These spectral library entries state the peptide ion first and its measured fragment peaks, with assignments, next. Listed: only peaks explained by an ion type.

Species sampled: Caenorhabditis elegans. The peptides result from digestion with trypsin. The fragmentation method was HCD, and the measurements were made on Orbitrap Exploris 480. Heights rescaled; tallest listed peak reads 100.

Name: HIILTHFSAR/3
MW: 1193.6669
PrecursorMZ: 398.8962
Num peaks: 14
120.080 95 imm(F)
175.118 59 y1
223.155 47 a2
251.148 34 b2
309.160 20 y5^2
333.185 38 y3
359.684 15 y6^2
364.232 13 b3
472.770 17 y8^2
480.254 100 y4
560.353 17 b5-18
617.318 21 y5
718.361 18 y6
831.443 18 y7
How sure: 0.99

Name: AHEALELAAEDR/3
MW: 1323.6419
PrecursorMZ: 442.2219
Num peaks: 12
158.092 13 y1-17
175.118 93 y1
209.103 22 b2
290.144 40 y2
409.182 39 b4
419.188 39 y3
490.225 88 y4
522.262 37 b5
561.261 100 y5
623.317 16 a6
651.307 95 b6
764.392 22 b7
How sure: 0.99

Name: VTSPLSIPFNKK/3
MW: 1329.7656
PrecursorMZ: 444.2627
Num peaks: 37
120.080 25 imm(F)
129.102 42 y1-18
130.086 5 y1-17
147.112 11 y1
157.096 11 int(SP-28)
161.091 6 int(TS-28)
173.127 35 a2
183.113 15 b2-18
183.148 39 int(PL-28)
185.091 14 int(SP)
189.087 5 int(TS)
201.122 30 b2
211.143 20 int(PL)
243.145 11 int(NK)
270.144 8 b3-18
275.206 5 y2
280.164 21 int(SPL-18)
298.175 17 int(SPL)
317.188 36 y5^2
359.170 6 int(PFN)
367.195 16 b4-18
372.223 4 y3-17
385.205 9 b4
389.246 9 y3
473.787 4 y8^2
480.278 6 b5-18
487.262 13 int(PFNK)
522.314 30 y9^2
536.317 15 y4
565.833 9 y10^2
567.311 9 b6-18
585.320 6 b6
616.349 8 y11^2
633.369 100 y5
746.460 7 y6
833.485 31 y7
946.571 9 y8
How sure: 0.99

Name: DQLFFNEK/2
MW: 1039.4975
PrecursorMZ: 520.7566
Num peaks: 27
120.080 42 imm(F)
129.102 21 y1-18
130.086 6 y1-17
147.112 12 y1
216.097 10 a2
226.081 15 b2-18
227.065 27 b2-17
233.163 4 int(LF-28)
244.092 100 b2
258.143 10 y2-18
261.158 7 int(LF)
262.117 7 int(FN)
276.155 10 y2
339.164 4 b3-18
340.149 7 b3-17
357.174 13 b3
373.171 9 y3-17
390.196 28 y3
391.158 4 int(FNE)
408.226 3 int(LFF)
409.186 5 int(FFN)
454.235 3 y7-18^2
537.264 47 y4
651.315 3 b5
684.331 70 y5
797.414 65 y6
908.448 6 y7-17
How sure: 0.99